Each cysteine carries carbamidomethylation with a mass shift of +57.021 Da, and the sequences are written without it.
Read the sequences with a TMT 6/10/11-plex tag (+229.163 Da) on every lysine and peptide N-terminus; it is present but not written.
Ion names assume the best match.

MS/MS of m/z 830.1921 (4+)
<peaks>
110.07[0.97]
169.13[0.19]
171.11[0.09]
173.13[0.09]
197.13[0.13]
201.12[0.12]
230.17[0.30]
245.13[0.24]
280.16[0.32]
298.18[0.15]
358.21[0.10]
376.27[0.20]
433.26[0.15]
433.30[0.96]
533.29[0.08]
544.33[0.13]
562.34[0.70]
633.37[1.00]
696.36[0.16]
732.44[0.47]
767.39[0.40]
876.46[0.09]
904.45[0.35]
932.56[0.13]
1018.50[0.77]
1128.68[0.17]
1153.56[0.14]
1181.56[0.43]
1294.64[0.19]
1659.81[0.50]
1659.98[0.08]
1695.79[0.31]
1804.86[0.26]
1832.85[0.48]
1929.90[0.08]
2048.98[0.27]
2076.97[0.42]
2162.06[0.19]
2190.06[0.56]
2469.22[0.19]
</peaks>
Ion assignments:
110.07  H immonium
169.13  int. PV-CO
171.11  int. LG
173.13  int. VT-CO
197.13  int. PV
201.12  int. VT
230.17  whole tag
245.13  int. PF
280.16  int. PVT-H2O
298.18  int. PVT
358.21  y5-NH3++
376.27  y1
433.30  y2
533.29  b3
544.33  y3-H2O
562.34  y3
633.37  y4
696.36  b4
732.44  y5
767.39  b5
876.46  a6
904.45  b6
932.56  y7
1018.50  b7
1128.68  y9
1153.56  a8
1181.56  b8
1294.64  b9
1695.79  b13
1804.86  a14
1832.85  b14
1929.90  b15
2048.98  a16
2076.97  b16
2162.06  a17
2190.06  b17
2469.22  b20-H2O
Sequence: AMTYAHNYLGQTDHPFLPVTVVAEGK, confident
PTMs: only the fixed ones
Explained intensity: 94%
Backbone bonds with an ion: 18 of 25
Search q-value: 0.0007
Species: Nematostella vectensis
Measured neutral mass: 3316.739 Da
Residues the ladder does not order: A1-T3, G10-D13, P18-V19, T20-V21

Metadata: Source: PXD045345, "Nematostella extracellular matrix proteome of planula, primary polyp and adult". Organism of origin: Nematostella vectensis. Cleavage enzyme: trypsin. Instrument: Q Exactive.